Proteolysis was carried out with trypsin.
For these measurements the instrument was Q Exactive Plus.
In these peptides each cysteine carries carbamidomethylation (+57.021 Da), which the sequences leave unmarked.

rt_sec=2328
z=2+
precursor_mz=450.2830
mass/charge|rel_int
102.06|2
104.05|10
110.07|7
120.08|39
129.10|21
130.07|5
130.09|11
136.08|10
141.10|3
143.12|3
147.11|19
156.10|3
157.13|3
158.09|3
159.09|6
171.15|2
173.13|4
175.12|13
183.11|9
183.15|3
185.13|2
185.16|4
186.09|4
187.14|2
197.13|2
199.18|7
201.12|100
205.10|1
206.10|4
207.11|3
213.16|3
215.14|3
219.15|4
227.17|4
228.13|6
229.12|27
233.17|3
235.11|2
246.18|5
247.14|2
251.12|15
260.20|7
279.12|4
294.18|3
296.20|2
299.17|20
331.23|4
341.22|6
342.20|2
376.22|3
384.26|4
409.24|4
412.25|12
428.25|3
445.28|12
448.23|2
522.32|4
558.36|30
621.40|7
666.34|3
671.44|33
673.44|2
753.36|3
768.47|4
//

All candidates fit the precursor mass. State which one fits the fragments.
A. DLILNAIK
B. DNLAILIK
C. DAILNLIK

Option A, DLILNAIK. b and y ion matches: 8 for A, 2 for B and 2 for C.

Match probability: 99%
Explained peaks: 147.11 y1, 260.20 y2, 331.23 y3, 445.28 y4, 558.36 y5, 671.44 y6, 229.12 b2, 342.20 b3, 129.10 y1-18, 130.09 y1-17, 428.25 y4-17, 384.26 y7-17^2, 201.12 a2, 157.13 int AI-28, 158.09 int NA-28, 185.13 int AI, 186.09 int NA, 199.18 int LI-28, 227.17 int LI, 228.13 int LN, 299.17 int LNA, 341.22 int ILN, 412.25 int ILNA